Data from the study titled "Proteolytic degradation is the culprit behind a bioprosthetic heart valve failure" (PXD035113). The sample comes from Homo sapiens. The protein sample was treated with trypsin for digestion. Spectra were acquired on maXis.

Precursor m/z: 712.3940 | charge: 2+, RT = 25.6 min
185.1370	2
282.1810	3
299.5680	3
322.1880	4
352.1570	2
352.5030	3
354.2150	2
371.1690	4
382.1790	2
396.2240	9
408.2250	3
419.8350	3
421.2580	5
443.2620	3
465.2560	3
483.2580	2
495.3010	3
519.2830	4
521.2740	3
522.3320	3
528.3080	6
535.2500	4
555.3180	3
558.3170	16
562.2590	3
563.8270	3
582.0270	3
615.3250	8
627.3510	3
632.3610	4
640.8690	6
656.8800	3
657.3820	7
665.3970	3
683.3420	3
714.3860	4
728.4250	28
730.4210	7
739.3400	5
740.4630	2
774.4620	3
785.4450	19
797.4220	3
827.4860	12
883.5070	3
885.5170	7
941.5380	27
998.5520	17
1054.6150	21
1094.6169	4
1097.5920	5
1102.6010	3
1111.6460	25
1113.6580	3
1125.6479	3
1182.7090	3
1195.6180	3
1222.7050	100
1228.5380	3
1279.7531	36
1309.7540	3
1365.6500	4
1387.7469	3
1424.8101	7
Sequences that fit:
* [+57.0215]-GSPAINVAVHVFR (prob. 85%)
Modified residues: carbamidomethylation on the N-terminus
Theoretical neutral mass: 1422.7732 Da
Mass error: +0.2 ppm
Intensity explained: 49%
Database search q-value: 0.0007
From protein: Transthyretin (TTR, P02766)
Residues: 42-54
Species: Homo sapiens
Stretches of unproven order: F12-R13
Peak annotations: [(322.1880, "y(2)"), (421.2580, "y(3)"), (558.3170, "y(4)"), (657.3820, "y(5)"), (728.4250, "y(6)"), (827.4860, "y(7)"), (941.5380, "y(8)"), (1054.6150, "y(9)"), (1125.6479, "y(10)"), (1222.7050, "y(11)"), (1309.7540, "y(12)"), (483.2580, "b(5)"), (1102.6010, "b(11)"), (352.1570, "b(4)-H2O"), (282.1810, "int(PAI)"), (396.2240, "int(PAIN)")]